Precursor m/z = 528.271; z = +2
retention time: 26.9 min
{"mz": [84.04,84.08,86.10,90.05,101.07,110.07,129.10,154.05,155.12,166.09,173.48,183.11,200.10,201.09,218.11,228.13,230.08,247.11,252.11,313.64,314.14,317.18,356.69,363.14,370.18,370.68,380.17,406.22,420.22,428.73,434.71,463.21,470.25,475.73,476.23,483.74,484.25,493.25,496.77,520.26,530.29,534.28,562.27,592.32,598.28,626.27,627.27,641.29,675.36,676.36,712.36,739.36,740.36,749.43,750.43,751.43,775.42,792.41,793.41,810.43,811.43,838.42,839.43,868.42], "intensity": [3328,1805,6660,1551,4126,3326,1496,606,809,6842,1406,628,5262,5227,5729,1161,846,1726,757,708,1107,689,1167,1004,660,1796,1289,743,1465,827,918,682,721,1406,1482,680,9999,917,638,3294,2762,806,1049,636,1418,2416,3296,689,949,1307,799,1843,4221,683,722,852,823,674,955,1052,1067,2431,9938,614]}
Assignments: 90.05 = y1 +A; 218.11 = y2 +Q; 317.18 = y3 +V; 247.11 = b2 +VM(ox); 626.27 = b5 +QNH; 313.64 = b5^2+; 739.36 = b6 +I; 370.18 = b6^2+; 838.42 = b7 +V; 483.74 = b8^2+ +Q; 200.10 = y2-18; 201.09 = y2-17; 183.11 = b2-64; 562.27 = b5-64; 675.36 = b6-64; 598.28 = a5; 810.43 = a7; 380.17 = internal QNH; 493.25 = internal QNHI; 84.04 = imm(Q-17); 86.10 = imm(L/I); 101.07 = imm(Q); 110.07 = imm(H); 811.43 = a7 isotope
Peptide candidates:
- VM(ox)QNHIVQA [confident, 99%]
PTMs: oxidation on M2; Molecular formula: C44H74N14O14S; Calculated mass: 1054.5230 Da; Cleavages seen: 5 of 8; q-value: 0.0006; From protein: Ubiquitin carboxyl-terminal hydrolase 36 (USP36, Q9P275); Location: 169-177; Species: Homo sapiens; Measured neutral mass: 1054.527 Da

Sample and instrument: This sample is of Homo sapiens origin. No protease was added before measurement. Peptides were fragmented with HCD and the spectra were recorded on Orbitrap Fusion.